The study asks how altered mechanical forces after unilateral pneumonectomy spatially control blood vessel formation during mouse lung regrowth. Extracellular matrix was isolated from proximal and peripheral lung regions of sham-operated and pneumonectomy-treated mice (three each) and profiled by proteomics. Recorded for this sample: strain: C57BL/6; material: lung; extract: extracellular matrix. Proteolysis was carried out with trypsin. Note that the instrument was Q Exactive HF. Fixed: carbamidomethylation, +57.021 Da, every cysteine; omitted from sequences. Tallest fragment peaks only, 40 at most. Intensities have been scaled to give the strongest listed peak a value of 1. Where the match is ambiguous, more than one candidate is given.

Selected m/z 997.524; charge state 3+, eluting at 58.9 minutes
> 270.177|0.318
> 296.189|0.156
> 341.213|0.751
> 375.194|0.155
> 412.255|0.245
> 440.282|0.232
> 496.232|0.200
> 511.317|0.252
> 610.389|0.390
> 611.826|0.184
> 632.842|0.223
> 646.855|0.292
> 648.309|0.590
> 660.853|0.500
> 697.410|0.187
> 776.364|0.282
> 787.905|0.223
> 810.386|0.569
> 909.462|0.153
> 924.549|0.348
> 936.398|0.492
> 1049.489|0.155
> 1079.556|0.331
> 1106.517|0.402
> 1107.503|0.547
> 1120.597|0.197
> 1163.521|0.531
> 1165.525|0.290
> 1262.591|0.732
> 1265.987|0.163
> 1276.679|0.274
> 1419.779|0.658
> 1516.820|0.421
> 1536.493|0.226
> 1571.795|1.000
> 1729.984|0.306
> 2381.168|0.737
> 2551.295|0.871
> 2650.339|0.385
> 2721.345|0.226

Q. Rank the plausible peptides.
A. GVLAVAVSQVCHVVPLVVGGICQCLAER
ID confidence: 0.99

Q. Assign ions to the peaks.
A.
1571.795 y14
2551.295 y23
341.213 b4
2381.168 y21
1262.591 y11
1419.779 b14
648.309 y5
1163.521 y10
660.853 b13 2+
936.398 y7
1516.820 b15
1106.517 y9
610.389 b7
2650.339 y24
924.549 b10
270.177 b3
776.364 y6
511.317 b6
440.282 b5
2721.345 y25
496.232 VCHV internal
697.410 b8
375.194 y3
1049.489 y8

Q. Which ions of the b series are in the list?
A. b3, b4, b5, b6, b7, b8, b10, b13, b14 and b15.

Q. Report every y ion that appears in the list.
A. y3, y5, y6, y7, y8, y9, y10, y11, y14, y21, y23, y24 and y25.

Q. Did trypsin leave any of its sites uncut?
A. The peptide contains none.